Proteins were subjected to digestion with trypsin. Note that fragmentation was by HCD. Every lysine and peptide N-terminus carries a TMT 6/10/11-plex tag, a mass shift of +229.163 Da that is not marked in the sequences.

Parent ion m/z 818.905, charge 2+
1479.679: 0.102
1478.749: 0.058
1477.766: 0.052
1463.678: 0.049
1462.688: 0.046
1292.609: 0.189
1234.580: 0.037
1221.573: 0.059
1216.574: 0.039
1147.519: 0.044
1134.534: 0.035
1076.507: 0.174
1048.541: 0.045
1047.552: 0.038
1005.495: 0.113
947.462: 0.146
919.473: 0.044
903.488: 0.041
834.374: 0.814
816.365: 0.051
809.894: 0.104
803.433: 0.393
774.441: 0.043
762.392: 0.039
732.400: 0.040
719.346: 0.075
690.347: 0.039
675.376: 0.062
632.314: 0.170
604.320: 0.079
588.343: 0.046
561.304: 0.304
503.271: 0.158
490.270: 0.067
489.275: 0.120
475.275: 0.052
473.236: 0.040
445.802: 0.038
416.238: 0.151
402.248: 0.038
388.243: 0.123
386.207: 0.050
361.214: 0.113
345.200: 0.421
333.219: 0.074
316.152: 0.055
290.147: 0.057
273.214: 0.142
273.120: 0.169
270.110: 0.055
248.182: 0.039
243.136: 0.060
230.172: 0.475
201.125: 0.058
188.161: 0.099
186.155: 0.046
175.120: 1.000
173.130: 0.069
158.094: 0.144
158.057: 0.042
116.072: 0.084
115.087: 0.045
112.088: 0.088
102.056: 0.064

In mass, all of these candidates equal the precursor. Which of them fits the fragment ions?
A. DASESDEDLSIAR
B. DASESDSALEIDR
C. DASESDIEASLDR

Answer: C

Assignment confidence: confident
Assignments:
| m/z | ion |
|---|---|
| 102.056 | Imm-E |
| 112.088 | Imm-R-NH3 |
| 158.094 | y1-NH3 |
| 173.130 | int. SL-CO |
| 175.120 | y1 |
| 201.125 | int. SL |
| 230.172 | tag ion |
| 243.136 | int. IE |
| 273.120 | y2-NH3 |
| 290.147 | y2 |
| 316.152 | int. SDI |
| 345.200 | b1 |
| 386.207 | y3-NH3 |
| 388.243 | a2 |
| 416.238 | b2 |
| 473.236 | y4-NH3 |
| 475.275 | a3 |
| 490.270 | y4 |
| 503.271 | b3 |
| 561.304 | y5 |
| 604.320 | a4 |
| 632.314 | b4 |
| 690.347 | y6 |
| 719.346 | b5 |
| 803.433 | y7 |
| 809.894 | precursor-H2O^2+ |
| 816.365 | b6-H2O |
| 834.374 | b6 |
| 947.462 | b7 |
| 1005.495 | y9 |
| 1076.507 | b8 |
| 1134.534 | y10 |
| 1216.574 | b10-H2O |
| 1221.573 | y11 |
| 1234.580 | b10 |
| 1292.609 | y12 |
| 1462.688 | b12 |
Apparently also in the isolation window: MQVSVETTQGLGR/2 at m/z 817.95, with y4 402.248, b2 489.275, b3 588.343, b4 675.376, b5 774.441, b6 903.488, y10 1047.552